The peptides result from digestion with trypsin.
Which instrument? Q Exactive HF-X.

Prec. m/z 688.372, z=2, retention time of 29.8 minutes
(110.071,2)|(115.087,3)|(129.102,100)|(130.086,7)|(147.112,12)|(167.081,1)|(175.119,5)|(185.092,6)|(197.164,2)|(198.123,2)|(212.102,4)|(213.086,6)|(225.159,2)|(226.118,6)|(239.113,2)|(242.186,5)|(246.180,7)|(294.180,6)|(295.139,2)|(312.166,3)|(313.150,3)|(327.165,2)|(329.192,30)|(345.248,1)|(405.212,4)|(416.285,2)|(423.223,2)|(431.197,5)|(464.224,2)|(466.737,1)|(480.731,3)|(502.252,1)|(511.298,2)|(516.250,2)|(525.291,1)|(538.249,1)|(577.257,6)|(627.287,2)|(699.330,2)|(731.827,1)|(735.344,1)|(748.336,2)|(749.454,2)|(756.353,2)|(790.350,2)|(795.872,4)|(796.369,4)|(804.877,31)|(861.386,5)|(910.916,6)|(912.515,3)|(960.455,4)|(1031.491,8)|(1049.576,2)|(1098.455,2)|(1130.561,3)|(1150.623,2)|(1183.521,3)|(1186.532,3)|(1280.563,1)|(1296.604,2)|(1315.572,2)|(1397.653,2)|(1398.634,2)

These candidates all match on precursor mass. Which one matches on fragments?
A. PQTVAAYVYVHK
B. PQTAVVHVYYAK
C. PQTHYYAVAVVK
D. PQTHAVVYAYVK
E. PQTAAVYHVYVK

C. b and y ions with a match: 6 for A, 6 for B, 21 for C, 10 for D and 8 for E.

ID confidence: 0.99
Labelled peaks: 147.112 y1+, 246.180 y2+, 345.248 y3+, 416.285 y4+, 749.454 y7+, 912.515 y8+, 1049.576 y9+, 525.291 y9++, 1150.623 y10+, 226.118 b2+, 327.165 b3+, 464.224 b4+, 627.287 b5+, 790.350 b6+, 861.386 b7+, 431.197 b7++, 960.455 b8+, 480.731 b8++, 1031.491 b9+, 516.250 b9++, 1130.561 b10+, 129.102 y1-H2O+, 130.086 y1-NH3+, 198.123 a2+, 405.212 internal YAVA, 110.071 H immonium